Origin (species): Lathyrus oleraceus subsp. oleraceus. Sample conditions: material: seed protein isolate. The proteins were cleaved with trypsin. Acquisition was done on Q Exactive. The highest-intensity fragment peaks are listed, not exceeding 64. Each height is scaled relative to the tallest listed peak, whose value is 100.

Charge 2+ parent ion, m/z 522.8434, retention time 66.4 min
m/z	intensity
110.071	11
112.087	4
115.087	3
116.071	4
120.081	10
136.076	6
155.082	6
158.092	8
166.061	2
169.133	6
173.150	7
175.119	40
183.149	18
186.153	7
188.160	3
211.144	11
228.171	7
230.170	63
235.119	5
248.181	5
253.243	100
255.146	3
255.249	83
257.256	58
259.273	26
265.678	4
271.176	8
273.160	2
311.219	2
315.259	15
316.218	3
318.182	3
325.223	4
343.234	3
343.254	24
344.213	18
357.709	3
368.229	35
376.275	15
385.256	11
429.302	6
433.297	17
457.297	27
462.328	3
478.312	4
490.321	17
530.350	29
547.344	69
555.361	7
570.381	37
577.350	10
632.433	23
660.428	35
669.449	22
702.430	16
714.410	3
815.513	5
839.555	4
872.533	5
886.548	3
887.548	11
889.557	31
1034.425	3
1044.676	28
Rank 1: (+229.16)-LFGIPLR (high, 95%)
PTMs: a TMT 6/10/11-plex tag on the N-terminus; Elemental formula: C48[13C]4H86N11[15N]O10; Calculated monoisotopic mass: 1043.6694 Da; Error: +2.7 ppm; Matched intensity: 40%; Backbone bonds with an ion: 5 of 6; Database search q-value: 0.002; Measured neutral mass: 1043.672 Da; Stretches of unproven order: P5-L6
Ions assigned:
mz,ion
175.119,y(1)
385.256,y(3)
555.361,y(5)
702.430,y(6)
343.254,b(1)
490.321,b(2)
547.344,b(3)
660.428,b(4)
158.092,y(1)-17
271.176,y(2)-17
368.229,y(3)-17
315.259,a(1)
462.328,a(2)
632.433,a(4)
1044.676,prec
318.182,internal FGI
112.087,imm. R-17
120.081,imm. F
230.170,whole tag